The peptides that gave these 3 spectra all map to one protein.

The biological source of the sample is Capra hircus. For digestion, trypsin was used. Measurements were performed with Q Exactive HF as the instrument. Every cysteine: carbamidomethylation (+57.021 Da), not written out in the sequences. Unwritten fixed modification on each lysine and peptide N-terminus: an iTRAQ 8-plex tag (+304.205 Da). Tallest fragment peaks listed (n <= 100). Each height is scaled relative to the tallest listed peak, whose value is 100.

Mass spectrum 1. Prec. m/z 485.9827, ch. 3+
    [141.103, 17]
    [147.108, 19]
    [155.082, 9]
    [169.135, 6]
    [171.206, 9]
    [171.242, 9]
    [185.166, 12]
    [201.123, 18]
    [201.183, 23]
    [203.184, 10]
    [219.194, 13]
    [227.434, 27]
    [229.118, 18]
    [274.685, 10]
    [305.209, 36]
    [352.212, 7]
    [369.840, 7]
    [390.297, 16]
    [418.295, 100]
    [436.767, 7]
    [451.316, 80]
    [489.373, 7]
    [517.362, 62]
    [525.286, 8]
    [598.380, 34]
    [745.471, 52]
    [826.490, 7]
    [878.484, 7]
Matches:
1. IVIDLFK: 0.99
Peak annotations: y1 = 451.316, y2 = 598.380, y4 = 826.490, b1 = 418.295, b2 = 517.362, b4 = 745.471, a1 = 390.297, a2 = 489.373, ID-CO internal = 201.123, ID internal = 229.118, tag ion = 305.209

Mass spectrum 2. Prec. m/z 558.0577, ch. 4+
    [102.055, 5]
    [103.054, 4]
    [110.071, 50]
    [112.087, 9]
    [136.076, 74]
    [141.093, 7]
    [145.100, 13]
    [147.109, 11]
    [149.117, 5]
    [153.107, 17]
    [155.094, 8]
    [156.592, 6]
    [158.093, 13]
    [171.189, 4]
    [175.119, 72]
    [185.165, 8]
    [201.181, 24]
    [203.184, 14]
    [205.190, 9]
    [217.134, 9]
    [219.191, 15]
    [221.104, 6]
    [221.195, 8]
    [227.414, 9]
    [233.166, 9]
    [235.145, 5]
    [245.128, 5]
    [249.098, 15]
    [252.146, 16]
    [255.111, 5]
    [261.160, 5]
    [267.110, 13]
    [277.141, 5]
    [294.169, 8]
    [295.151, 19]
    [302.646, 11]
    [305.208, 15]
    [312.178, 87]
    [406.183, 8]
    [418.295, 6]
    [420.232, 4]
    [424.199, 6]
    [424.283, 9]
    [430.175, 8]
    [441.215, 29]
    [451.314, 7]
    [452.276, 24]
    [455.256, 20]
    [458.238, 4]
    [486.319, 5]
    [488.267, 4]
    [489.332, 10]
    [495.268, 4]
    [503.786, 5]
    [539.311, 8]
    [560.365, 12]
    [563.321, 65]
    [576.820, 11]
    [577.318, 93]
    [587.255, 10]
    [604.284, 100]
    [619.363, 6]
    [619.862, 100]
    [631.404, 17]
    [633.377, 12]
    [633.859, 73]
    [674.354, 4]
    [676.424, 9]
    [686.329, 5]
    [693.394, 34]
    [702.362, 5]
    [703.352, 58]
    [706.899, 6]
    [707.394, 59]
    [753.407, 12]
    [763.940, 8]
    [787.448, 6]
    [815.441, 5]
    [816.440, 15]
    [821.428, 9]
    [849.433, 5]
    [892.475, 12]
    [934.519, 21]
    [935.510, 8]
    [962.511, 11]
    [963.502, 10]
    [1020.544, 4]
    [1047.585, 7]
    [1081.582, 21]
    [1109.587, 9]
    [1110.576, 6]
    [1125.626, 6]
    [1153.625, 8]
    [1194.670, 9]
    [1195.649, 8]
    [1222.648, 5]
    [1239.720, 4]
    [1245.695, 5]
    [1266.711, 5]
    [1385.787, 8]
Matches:
1. FSVDRPFLFLVYEHR: 0.99
Peak annotations: y1 = 175.119, y2 = 312.178, y2++ = 156.592, y3 = 441.215, y4 = 604.284, y4++ = 302.646, y5 = 703.352, y6 = 816.440, y7 = 963.502, b1 = 452.276, b2 = 539.311, b4 = 753.407, b5++ = 455.256, b6++ = 503.786, b7 = 1153.625, b7++ = 577.318, b8 = 1266.711, b8++ = 633.859, b9++ = 707.394, b10++ = 763.940, y1-NH3 = 158.093, y2-H2O = 294.169, y2-NH3 = 295.151, y3-NH3 = 424.199, y4-NH3 = 587.255, y5-NH3 = 686.329, b5-NH3 = 892.475, b6-NH3++ = 495.268, a1 = 424.283, PF-CO internal = 217.134, FL-CO internal = 233.166, PF internal = 245.128, EH-H2O internal = 249.098, FL internal = 261.160, EH internal = 267.110, YEH internal = 430.175, SVDR internal = 458.238, imm E = 102.055, imm H = 110.071, imm R-NH3 = 112.087, imm Y = 136.076

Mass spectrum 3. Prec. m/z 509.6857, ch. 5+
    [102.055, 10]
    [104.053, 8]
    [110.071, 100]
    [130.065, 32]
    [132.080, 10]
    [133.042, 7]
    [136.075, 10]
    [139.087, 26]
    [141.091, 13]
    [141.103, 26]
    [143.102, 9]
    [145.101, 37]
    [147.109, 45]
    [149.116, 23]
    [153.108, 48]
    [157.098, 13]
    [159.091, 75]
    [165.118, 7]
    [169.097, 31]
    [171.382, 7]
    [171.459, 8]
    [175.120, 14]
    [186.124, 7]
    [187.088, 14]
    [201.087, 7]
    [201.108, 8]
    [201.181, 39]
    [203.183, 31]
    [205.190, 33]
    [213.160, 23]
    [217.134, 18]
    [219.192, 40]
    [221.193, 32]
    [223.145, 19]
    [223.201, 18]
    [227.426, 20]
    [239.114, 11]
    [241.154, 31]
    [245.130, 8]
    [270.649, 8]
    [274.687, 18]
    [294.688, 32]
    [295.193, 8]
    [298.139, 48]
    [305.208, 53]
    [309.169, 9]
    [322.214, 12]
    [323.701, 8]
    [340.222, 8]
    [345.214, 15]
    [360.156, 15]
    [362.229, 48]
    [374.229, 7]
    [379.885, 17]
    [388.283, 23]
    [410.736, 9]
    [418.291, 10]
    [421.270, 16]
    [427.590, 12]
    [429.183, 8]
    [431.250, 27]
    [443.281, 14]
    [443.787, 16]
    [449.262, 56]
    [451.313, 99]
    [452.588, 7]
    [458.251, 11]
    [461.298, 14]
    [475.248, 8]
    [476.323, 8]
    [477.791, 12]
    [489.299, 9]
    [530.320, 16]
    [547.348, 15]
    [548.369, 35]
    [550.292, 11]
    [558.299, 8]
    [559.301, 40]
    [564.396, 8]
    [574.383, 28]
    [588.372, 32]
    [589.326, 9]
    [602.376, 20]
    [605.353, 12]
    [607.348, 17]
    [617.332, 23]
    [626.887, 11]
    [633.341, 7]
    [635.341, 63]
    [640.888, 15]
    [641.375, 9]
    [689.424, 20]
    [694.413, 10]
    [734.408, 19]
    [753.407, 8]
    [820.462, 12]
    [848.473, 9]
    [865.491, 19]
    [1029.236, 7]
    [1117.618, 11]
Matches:
1. GSWVNKFPAEMTHK: 0.99
Peak annotations: y1 = 451.313, y2 = 588.372, y2++ = 294.688, y3 = 689.424, y3++ = 345.214, y4 = 820.462, y4++ = 410.736, y5++ = 475.248, y7 = 1117.618, y7++ = 559.301, b1 = 362.229, b2 = 449.262, b3 = 635.341, b4 = 734.408, b5 = 848.473, b6++ = 640.888, y7-H2O++ = 550.292, b2-H2O = 431.250, b3-H2O = 617.332, a2 = 421.270, a3 = 607.348, PAE internal = 298.139, NKF internal = 694.413, imm E = 102.055, imm M = 104.053, imm H = 110.071, imm W = 159.091, tag ion = 305.208

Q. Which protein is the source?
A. Serpin family D member 1 (SERPIND1, A0A452ES52).

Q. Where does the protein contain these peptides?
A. GSWVNKFPAEMTHK (340-353), IVIDLFK (475-481), FSVDRPFLFLVYEHR (512-526).

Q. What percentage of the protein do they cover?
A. 36 of 542 residues, which is 7%.